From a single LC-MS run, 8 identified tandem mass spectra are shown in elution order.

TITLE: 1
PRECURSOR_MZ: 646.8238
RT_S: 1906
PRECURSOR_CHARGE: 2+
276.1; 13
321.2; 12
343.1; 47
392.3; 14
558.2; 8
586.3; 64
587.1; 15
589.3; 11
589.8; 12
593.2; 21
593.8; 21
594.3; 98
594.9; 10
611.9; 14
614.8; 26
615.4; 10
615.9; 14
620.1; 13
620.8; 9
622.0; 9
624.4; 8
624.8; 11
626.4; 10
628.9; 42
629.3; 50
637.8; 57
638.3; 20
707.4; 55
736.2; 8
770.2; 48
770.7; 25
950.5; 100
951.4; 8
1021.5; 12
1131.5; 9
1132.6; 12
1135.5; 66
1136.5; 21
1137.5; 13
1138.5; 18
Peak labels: y3 = 343.1; y6 = 586.3; b1 = 392.3; b4 = 707.4; b7 = 950.5; b8 = 1021.5; precursor-H2O^2 = 637.8; y6 isotope = 587.1; b7 isotope = 951.4
Sequence: (+304.21)-SAEDAGDAPR (90%)

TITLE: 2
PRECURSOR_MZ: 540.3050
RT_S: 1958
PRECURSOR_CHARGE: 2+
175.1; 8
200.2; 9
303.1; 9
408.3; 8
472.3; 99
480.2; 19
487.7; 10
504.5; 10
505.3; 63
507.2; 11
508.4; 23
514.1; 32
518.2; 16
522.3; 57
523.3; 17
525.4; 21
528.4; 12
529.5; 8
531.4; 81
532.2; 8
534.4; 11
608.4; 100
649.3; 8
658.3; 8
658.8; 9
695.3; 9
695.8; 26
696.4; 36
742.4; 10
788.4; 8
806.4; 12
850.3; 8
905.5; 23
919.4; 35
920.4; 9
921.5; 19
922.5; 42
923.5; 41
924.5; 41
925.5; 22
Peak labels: y1 = 175.1; y4 = 472.3; b3 = 608.4; b5 = 806.4; b6 = 905.5; b5-H2O = 788.4; precursor-H2O^2 = 531.4
Sequence: (+304.21)-SSEPTVR (90%)

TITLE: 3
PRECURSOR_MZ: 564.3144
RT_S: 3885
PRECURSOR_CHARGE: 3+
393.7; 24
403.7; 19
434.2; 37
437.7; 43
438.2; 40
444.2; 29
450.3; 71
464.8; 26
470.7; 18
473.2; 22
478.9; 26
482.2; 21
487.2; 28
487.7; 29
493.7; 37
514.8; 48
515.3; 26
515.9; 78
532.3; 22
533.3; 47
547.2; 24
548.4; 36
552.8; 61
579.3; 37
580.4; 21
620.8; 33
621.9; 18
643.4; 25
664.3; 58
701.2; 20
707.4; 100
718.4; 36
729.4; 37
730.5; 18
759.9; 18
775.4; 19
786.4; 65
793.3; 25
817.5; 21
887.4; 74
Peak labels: y6 = 718.4; y7 = 817.5; b2 = 532.3; b6^2 = 487.7; b2-NH3 = 515.3
Sequence: (+304.21)-VQVNEVDESLVR (90%)

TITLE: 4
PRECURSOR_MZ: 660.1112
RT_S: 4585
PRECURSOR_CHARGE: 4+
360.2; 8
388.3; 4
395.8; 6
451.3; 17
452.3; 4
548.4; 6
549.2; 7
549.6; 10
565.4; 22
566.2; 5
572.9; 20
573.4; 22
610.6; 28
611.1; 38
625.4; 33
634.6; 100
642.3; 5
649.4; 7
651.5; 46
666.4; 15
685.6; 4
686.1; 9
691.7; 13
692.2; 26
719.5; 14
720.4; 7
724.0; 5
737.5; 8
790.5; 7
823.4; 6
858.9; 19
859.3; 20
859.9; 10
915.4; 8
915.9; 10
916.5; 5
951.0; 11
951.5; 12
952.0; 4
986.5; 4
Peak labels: y1 = 451.3; y2 = 565.4; y3 = 666.4; y4 = 737.5; y9^2 = 625.4; b13^2 = 823.4; b14^2 = 859.3; b15^2 = 915.9; b16^2 = 951.0; b17^2 = 986.5; y2-NH3 = 548.4; y3-NH3 = 649.4; y4-H2O = 719.5; y5-H2O = 790.5; b11-H2O^2 = 686.1; y1 isotope = 452.3; y2 isotope = 566.2
Sequence: (+304.21)-VDRGEGLDNAGWAALAATNK(+304.21) (90%)

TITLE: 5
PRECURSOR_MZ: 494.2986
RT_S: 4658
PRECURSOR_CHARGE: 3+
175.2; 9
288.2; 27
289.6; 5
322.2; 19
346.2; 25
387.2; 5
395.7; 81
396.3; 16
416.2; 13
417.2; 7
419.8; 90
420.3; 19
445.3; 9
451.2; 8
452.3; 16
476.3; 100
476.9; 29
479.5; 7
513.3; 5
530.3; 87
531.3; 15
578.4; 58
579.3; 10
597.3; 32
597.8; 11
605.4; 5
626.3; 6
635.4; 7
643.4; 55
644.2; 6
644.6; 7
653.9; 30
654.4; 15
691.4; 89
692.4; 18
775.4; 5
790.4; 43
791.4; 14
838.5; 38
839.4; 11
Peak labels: y1 = 175.2; y2 = 288.2; y3 = 416.2; y4 = 530.3; y5 = 643.4; y5^2 = 322.2; y6 = 790.4; y6^2 = 395.7; y7^2 = 452.3; b3 = 578.4; b4 = 691.4; b4^2 = 346.2; b5 = 838.5; b5^2 = 419.8; b6^2 = 476.3; b8^2 = 597.3; b9^2 = 653.9; y4-NH3 = 513.3; y5-NH3 = 626.3; y4 isotope = 531.3; b3 isotope = 579.3; y5 isotope = 644.2; b4 isotope = 692.4; y6 isotope = 791.4; b5 isotope = 839.4
Sequence: (+304.21)-TTAIFINQLR (99%)

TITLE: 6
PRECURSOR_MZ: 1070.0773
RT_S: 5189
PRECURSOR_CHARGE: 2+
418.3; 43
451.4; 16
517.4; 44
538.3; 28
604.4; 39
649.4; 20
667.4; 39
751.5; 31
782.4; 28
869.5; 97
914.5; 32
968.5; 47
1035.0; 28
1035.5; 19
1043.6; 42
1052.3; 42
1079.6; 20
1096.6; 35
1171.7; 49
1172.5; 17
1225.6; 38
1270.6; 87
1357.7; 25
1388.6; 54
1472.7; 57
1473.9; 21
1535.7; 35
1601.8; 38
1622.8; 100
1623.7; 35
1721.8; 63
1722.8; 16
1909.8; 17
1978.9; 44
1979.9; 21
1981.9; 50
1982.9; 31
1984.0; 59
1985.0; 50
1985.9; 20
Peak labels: y1 = 451.4; y2 = 538.3; y3 = 667.4; y4 = 782.4; y5 = 869.5; y6 = 968.5; y7 = 1096.6; y8 = 1225.6; y9 = 1388.6; y10 = 1535.7; y11 = 1622.8; y12 = 1721.8; b1 = 418.3; b2 = 517.4; b3 = 604.4; b4 = 751.5; b5 = 914.5; b6 = 1043.6; b7 = 1171.7; b8 = 1270.6; b9 = 1357.7; b10 = 1472.7; b11 = 1601.8; y3-H2O = 649.4; y7-NH3 = 1079.6; b7 isotope = 1172.5; b10 isotope = 1473.9; y11 isotope = 1623.7; y12 isotope = 1722.8
Sequence: (+304.21)-LVSFYEQVSDESK(+304.21) (99%)

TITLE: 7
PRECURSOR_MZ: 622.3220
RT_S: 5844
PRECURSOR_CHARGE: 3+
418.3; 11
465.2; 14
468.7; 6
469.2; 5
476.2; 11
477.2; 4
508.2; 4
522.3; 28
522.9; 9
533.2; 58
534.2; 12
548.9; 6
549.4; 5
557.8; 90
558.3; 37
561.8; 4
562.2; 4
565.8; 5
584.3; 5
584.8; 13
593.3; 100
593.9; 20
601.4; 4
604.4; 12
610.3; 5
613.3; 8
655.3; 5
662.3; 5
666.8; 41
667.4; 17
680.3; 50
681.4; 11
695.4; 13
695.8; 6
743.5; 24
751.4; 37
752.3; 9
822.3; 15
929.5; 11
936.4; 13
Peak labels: y4 = 476.2; y5 = 533.2; y6 = 680.3; y7 = 751.4; y8 = 822.3; y9 = 936.4; y9^2 = 468.7; y10^2 = 561.8; b1 = 418.3; b4 = 743.5; b5 = 929.5; b5^2 = 465.2; b6^2 = 522.3; b7^2 = 557.8; b8^2 = 593.3; b9^2 = 666.8; b10^2 = 695.4; y6-H2O = 662.3; b7-H2O^2 = 548.9; b8-H2O^2 = 584.3; y4 isotope = 477.2; y5 isotope = 534.2; y6 isotope = 681.4; y7 isotope = 752.3
Sequence: (+304.21)-IPDLWNAAFGDGER (99%)

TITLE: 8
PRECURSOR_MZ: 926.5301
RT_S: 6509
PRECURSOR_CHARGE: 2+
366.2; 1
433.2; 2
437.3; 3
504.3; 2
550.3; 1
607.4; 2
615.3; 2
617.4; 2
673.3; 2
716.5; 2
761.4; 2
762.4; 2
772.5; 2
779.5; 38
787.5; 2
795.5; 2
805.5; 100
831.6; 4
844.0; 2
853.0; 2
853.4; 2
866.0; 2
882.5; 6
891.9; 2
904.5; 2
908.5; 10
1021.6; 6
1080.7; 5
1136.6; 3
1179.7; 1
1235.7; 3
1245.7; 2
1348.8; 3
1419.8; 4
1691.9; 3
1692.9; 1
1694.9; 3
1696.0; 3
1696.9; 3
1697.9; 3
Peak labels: y5 = 607.4; y9 = 1021.6; y10 = 1136.6; y11 = 1235.7; y12 = 1348.8; y13 = 1419.8; b1 = 433.2; b2 = 504.3; b3 = 617.4; b4 = 716.5; b9 = 1245.7
Sequence: (+304.21)-QALVDTALELFTAR (90%)

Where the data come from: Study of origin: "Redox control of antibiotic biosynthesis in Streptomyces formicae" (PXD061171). Source species: Streptomyces formicae. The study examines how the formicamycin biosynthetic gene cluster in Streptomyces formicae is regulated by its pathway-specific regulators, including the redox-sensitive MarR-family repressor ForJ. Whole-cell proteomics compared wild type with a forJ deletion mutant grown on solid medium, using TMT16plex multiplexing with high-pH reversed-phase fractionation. Recorded for this sample: material: whole-cell biomass; medium: SFM agar; time: 5 days growth. Digested with trypsin. Recorded with CID fragmentation (instrument: Orbitrap Eclipse). The fragment scans are low resolution (about ±0.5 m/z).